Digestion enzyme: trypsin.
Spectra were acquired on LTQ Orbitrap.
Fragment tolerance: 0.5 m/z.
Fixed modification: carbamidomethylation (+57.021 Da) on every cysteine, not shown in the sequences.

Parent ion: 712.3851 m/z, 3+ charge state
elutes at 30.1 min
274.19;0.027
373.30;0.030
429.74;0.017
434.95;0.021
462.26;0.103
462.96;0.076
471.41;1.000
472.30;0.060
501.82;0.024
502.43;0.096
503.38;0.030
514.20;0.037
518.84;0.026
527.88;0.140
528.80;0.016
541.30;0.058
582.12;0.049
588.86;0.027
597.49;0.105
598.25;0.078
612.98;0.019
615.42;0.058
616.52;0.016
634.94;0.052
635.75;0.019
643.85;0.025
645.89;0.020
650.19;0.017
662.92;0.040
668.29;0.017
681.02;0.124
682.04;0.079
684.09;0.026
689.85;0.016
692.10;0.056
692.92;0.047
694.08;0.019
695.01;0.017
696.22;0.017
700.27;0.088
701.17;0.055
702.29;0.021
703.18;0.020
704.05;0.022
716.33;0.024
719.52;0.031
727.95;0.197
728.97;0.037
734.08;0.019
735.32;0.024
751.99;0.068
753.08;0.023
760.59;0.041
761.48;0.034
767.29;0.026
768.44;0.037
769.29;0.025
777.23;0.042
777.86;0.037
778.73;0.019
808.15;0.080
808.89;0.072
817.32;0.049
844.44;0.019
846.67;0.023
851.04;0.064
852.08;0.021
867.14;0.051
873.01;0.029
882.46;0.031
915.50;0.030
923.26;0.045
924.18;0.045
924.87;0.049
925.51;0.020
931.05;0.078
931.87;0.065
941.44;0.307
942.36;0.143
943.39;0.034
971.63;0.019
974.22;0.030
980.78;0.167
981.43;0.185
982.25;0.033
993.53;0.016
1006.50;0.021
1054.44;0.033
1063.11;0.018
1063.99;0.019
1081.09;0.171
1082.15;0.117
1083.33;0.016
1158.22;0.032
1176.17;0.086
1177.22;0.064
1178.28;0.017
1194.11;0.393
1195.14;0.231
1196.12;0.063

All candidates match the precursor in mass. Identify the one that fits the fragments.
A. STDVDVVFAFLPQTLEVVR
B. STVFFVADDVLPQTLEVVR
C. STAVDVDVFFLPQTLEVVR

B. Count the b and y ions that match: 14 for A, 25 for B and 13 for C.

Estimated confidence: 99%
Identified fragments: 471.41 (y8++), 1194.11 (b11), 941.44 (y8), 1195.14 (b11 isotope), 727.95 (y13++), 981.43 (b18++), 1081.09 (b10), 942.36 (y8 isotope), 527.88 (y9++), 681.02 (b6), 1082.15 (b10 isotope), 597.49 (b11++), 1176.17 (b11-H2O), 751.99 (b7), 1177.22 (b11-H2O isotope), 692.10 (y12++), 867.14 (b8), 582.12 (b5), 777.23 (y14++), 1054.44 (y9), 753.08 (b7 isotope), 434.95 (b4)